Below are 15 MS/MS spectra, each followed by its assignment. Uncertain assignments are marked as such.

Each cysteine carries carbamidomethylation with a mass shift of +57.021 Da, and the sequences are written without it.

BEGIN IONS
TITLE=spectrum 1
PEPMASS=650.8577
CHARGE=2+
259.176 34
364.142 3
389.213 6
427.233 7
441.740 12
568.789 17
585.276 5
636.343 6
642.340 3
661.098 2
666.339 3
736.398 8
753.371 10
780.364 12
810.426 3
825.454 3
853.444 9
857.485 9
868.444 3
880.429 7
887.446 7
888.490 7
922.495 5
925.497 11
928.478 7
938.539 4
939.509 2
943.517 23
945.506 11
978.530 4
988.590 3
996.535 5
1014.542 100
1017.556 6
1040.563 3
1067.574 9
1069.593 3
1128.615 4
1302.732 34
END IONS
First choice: unassigned

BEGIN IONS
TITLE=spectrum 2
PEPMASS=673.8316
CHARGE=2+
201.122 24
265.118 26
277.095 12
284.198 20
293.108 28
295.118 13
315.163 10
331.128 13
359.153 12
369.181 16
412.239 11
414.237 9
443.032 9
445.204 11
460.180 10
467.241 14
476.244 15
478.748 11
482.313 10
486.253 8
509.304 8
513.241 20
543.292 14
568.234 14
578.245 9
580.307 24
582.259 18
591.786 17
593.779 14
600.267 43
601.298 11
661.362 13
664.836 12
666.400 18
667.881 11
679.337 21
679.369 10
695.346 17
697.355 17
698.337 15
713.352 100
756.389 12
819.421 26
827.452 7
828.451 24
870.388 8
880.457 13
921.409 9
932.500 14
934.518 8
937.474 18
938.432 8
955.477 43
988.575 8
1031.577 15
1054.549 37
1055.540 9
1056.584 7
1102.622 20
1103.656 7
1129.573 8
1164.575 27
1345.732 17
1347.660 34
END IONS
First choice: no confident match

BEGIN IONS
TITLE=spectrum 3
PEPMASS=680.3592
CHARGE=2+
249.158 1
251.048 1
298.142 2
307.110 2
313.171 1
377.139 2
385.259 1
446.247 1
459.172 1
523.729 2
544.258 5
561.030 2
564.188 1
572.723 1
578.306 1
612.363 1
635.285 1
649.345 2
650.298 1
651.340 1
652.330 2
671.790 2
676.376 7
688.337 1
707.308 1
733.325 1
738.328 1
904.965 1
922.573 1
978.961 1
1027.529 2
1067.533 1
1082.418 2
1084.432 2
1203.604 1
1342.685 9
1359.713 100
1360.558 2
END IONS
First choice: RGLQNDMVLGTR (75%)
Interpreted peaks: 1359.713 is prec+; 676.376 is y6+; 1027.529 is b9+; 1203.604 is y11+; 1067.533 is b10-NH3+

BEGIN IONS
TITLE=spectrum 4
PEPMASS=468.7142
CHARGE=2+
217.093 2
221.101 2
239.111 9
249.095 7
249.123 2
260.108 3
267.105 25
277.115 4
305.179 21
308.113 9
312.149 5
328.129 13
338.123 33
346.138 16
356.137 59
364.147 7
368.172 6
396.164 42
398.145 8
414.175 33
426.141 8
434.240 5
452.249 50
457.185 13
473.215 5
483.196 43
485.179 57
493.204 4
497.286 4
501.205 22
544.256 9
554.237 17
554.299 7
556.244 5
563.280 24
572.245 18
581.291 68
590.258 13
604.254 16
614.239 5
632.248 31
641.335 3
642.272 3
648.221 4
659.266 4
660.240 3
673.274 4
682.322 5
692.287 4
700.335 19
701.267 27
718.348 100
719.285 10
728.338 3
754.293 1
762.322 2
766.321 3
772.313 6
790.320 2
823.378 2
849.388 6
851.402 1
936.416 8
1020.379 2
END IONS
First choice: SMHEFSAK (98%)
Interpreted peaks: 718.348 is y6+; 581.291 is y5+; 356.137 is b3+; 485.179 is b4+; 452.249 is y4+; 396.164 is int HEF-H2O; 414.175 is int HEF; 338.123 is b3-H2O+; 632.248 is b5+; 701.267 is b6-H2O+; 267.105 is int HE; 563.280 is y5-H2O+; 501.205 is int HEFS; 305.179 is y3+; 700.335 is y6-H2O+; 346.138 is int EFS-H2O; 604.254 is a5+; 457.185 is a4+; 719.285 is b6+; 239.111 is int HE-CO; 936.416 is prec+; 398.145 is int MHE; 249.095 is int HE-H2O; 364.147 is int EFS; 849.388 is y7+; 614.239 is b5-H2O+; 434.240 is y4-H2O+; 277.115 is int EF; 762.322 is a7+; 249.123 is int EF-CO; 790.320 is b7+

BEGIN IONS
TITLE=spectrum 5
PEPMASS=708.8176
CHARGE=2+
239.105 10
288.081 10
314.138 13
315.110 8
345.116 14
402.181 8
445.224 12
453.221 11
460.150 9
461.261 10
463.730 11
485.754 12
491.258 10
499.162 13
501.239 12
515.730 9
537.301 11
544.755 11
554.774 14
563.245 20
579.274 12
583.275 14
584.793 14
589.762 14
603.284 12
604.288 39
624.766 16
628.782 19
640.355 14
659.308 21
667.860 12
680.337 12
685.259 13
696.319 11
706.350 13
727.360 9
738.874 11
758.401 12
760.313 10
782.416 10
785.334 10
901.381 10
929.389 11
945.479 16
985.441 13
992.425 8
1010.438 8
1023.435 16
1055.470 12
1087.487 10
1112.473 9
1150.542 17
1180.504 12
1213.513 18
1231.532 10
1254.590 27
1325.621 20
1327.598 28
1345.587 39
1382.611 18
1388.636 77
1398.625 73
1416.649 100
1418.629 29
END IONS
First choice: no confident match

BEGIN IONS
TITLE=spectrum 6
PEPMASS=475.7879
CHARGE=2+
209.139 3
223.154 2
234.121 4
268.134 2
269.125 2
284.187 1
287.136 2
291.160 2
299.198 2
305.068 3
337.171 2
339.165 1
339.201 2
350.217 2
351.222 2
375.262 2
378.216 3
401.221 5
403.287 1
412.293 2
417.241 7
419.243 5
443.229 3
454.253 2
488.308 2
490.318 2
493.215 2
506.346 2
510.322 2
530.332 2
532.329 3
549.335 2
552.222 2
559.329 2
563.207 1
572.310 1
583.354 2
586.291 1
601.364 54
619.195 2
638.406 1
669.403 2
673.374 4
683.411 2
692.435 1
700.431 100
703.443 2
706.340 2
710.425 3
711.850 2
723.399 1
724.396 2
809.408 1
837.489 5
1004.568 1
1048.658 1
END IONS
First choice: LHVAILER (95%)
Interpreted peaks: 700.431 is y6+; 601.364 is y5+; 417.241 is y3+; 419.243 is y7++; 837.489 is y7+; 223.154 is a2+; 583.354 is y5-H2O+; 530.332 is y4+; 683.411 is y6-NH3+; 287.136 is y2-NH3+; 350.217 is b3+

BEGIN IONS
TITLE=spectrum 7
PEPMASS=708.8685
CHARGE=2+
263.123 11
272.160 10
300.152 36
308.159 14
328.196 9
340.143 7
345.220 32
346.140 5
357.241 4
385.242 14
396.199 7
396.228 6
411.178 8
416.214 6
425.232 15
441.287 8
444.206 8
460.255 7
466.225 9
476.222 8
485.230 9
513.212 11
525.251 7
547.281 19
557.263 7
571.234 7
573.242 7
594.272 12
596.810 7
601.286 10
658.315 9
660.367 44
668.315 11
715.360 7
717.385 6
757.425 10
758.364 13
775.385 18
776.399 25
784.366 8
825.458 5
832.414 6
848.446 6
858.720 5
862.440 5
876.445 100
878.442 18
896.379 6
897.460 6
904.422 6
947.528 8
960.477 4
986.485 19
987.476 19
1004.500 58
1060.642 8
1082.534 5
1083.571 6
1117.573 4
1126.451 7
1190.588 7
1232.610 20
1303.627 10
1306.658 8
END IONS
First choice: IEGLQGCRNLEK (65%)
Interpreted peaks: 876.445 is y7+; 1004.500 is y8+; 300.152 is b3+; 986.485 is y8-H2O+; 987.476 is y8-NH3+; 758.364 is b7+; 272.160 is a3+; 1303.627 is y11+; 1117.573 is y9+

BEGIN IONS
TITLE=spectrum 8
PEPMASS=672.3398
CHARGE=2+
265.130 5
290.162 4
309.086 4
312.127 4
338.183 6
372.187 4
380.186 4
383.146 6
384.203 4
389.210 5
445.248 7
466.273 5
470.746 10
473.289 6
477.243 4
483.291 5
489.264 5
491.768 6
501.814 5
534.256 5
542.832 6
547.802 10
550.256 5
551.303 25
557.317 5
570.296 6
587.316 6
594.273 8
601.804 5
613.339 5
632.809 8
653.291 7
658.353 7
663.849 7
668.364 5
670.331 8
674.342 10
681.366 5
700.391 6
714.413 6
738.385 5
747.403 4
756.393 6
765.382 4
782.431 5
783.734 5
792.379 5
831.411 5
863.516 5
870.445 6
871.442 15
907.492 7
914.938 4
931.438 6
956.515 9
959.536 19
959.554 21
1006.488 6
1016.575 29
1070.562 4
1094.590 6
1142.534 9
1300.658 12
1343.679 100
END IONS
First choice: no peptide assigned

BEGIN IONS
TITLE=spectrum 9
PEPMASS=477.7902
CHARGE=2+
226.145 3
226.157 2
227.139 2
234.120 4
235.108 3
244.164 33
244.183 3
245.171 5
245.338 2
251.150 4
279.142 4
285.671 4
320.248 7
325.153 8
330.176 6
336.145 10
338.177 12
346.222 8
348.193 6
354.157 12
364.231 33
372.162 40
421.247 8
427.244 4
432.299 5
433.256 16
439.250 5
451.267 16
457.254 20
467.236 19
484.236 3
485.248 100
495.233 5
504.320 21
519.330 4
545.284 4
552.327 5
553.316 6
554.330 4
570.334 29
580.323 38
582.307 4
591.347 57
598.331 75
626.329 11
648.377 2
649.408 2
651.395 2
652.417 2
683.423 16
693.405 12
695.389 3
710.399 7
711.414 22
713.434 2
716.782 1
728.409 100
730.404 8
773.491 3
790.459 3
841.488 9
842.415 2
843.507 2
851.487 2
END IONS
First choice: LLHSFLPK (95%)
Interpreted peaks: 728.409 is y6+; 485.248 is int LHSF; 598.331 is b5+; 591.347 is y5+; 372.162 is int HSF; 580.323 is b5-H2O+; 244.164 is y2+; 364.231 is b3+; 570.334 is a5+; 711.414 is b6+; 504.320 is y4+; 433.256 is b4-H2O+; 451.267 is b4+; 683.423 is a6+; 693.405 is b6-H2O+; 841.488 is y7+; 346.222 is b3-H2O+; 421.247 is y7++; 710.399 is y6-H2O+; 348.193 is int SFL; 251.150 is int LH; 790.459 is b7-H2O+; 235.108 is int SF; 227.139 is y2-NH3+

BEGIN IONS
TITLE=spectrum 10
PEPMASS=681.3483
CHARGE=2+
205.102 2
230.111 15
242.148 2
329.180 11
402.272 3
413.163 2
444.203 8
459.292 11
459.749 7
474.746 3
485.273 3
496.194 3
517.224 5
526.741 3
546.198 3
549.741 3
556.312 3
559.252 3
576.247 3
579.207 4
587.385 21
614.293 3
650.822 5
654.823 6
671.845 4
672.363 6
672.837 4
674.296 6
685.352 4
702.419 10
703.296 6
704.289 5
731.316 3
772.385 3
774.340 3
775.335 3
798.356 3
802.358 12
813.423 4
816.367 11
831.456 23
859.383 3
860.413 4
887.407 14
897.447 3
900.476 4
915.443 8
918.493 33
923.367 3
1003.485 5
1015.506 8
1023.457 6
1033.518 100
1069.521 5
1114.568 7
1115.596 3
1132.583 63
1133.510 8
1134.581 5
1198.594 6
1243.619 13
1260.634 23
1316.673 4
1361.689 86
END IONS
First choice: no reliable match

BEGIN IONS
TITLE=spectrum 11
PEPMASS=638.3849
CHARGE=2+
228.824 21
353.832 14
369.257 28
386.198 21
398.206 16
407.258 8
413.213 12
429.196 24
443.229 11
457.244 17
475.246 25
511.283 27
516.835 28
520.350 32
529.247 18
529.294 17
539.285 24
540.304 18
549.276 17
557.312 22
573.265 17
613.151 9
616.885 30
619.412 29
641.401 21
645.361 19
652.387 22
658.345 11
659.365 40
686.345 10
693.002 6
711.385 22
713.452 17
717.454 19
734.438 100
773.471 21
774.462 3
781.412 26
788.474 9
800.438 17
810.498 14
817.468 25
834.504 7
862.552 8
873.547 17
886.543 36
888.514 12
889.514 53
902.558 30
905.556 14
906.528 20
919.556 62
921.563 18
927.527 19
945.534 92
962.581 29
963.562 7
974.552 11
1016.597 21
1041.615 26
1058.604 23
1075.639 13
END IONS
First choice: no peptide assigned

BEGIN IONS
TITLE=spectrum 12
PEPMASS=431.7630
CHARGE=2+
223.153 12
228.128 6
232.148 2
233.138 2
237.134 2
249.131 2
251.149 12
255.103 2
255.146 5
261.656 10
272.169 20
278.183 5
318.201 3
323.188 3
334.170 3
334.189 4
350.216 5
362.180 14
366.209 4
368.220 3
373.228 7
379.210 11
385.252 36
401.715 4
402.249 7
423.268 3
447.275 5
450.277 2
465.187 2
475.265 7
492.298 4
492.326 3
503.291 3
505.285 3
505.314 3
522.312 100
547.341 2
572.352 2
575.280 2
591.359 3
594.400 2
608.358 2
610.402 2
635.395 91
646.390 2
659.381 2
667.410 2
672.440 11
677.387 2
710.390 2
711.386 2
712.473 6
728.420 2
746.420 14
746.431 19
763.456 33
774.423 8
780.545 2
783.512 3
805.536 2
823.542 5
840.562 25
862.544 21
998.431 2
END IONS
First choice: unidentified

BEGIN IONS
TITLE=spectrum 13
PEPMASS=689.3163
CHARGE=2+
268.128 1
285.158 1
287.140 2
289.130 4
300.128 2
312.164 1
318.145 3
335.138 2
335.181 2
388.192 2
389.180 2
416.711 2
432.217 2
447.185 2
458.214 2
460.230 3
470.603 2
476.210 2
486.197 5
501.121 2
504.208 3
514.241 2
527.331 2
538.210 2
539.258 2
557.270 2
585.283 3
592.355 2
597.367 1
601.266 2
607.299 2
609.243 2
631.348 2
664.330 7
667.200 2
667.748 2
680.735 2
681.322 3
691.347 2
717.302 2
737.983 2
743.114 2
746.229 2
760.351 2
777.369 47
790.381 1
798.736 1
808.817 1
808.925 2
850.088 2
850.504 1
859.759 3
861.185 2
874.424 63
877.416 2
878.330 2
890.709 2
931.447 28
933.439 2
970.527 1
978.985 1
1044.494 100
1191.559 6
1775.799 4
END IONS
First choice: unidentified

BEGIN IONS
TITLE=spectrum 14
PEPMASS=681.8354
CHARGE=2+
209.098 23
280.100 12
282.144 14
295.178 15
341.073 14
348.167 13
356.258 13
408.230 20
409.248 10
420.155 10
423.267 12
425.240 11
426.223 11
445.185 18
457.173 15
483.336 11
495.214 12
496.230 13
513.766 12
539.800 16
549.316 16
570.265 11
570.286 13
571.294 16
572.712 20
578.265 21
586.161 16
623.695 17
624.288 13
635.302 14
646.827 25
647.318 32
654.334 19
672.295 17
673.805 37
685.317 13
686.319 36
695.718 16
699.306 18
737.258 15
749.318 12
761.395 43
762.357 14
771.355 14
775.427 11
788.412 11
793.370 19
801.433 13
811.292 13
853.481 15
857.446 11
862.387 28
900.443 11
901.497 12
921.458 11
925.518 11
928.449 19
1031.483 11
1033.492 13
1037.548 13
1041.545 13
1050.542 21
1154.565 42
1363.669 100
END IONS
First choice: AHNLLEDFEFK (70%)
Interpreted peaks: 1154.565 is y9+; 209.098 is b2+; 793.370 is b7+; 549.316 is b5+; 685.317 is y5+; 570.286 is y4+

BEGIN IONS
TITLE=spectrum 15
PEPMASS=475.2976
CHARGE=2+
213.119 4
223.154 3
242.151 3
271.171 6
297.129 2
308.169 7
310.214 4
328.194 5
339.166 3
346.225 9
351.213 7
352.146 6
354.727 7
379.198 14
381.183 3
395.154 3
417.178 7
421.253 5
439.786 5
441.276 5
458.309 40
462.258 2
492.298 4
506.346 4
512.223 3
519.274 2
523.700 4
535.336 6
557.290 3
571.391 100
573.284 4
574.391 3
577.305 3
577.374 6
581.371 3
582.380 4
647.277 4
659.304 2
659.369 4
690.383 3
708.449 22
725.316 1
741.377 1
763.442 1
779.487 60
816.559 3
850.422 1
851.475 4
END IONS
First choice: AVAHILGIR (85%)
Interpreted peaks: 571.391 is y5+; 779.487 is y7+; 458.309 is y4+; 708.449 is y6+; 354.727 is y6++; 441.276 is y4-NH3+; 328.194 is y3-NH3+; 421.253 is int VAHI; 439.786 is y8++; 492.298 is b5+; 242.151 is b3+

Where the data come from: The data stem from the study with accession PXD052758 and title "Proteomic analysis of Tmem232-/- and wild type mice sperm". Sample origin: Mus musculus. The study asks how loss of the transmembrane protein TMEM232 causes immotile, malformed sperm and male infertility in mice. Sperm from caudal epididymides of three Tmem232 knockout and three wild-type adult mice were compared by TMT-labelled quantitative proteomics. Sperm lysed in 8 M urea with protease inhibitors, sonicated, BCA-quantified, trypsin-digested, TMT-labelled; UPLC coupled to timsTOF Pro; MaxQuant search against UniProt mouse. Digestion of the proteins employed trypsin. Acquired on timsTOF Pro. Charge deconvolution was applied to those fragments whose charge was readable.